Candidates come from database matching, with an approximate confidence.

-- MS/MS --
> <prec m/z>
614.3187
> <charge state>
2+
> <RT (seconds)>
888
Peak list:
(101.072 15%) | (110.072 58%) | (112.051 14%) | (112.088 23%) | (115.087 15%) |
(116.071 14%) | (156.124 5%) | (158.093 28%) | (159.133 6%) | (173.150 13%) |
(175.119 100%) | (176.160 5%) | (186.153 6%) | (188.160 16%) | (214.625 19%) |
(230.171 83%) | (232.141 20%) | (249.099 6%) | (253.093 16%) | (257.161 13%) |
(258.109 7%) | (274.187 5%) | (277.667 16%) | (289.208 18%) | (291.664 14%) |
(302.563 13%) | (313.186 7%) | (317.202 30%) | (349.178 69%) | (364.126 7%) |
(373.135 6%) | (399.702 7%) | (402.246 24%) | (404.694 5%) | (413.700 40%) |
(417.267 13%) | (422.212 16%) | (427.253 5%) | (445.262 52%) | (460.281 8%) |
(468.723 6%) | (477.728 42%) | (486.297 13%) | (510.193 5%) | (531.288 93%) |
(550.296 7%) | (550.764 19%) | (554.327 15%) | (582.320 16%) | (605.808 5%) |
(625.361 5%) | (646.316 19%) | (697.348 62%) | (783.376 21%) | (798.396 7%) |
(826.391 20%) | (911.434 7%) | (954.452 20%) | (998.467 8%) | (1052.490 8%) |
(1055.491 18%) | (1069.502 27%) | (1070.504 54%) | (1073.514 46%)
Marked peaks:
- 101.072: imm Q
- 110.072: imm H
- 112.088: imm R-NH3
- 158.093: y1-NH3
- 175.119: y1
- 230.171: whole tag
- 253.093: HD internal
- 257.161: y2-NH3
- 258.109: EQ internal
- 274.187: y2
- 289.208: a1
- 317.202: b1
- 349.178: b4++
- 373.135: DEQ internal
- 402.246: y3
- 404.694: b5-H2O++
- 413.700: b5++
- 417.267: a2
- 427.253: b2-H2O
- 445.262: b2
- 468.723: b6-H2O++
- 477.728: b6++
- 510.193: QHDE internal
- 531.288: y4
- 554.327: a3
- 582.320: b3
- 605.808: p-NH3++
- 646.316: y5
- 697.348: b4
- 783.376: y6
- 798.396: a5
- 826.391: b5
- 911.434: y7
- 954.452: b6
Peptide: (+229.16)-SQHDEQVR
ID confidence: secure, 99%
Mods: a TMT 6/10/11-plex tag on the N-terminus; Formula: C47[13C]4H83N16[15N]O18; Monoisotopic mass: 1226.6207 Da; Precursor error: +1.8 ppm; Matched intensity: 69%; Bond coverage: 7 of 7; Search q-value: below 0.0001; Protein: Lamin-B2 (Lmnb2, P21619); Protein's organism: Mus musculus; Neutral mass: 1226.623 Da; Order taken from the database: none

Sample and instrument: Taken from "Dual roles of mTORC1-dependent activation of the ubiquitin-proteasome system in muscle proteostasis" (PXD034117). The sample was obtained from Mus musculus. Conditions of this sample: material: skeletal muscle. The protease used was trypsin. The instrument was Q Exactive HF.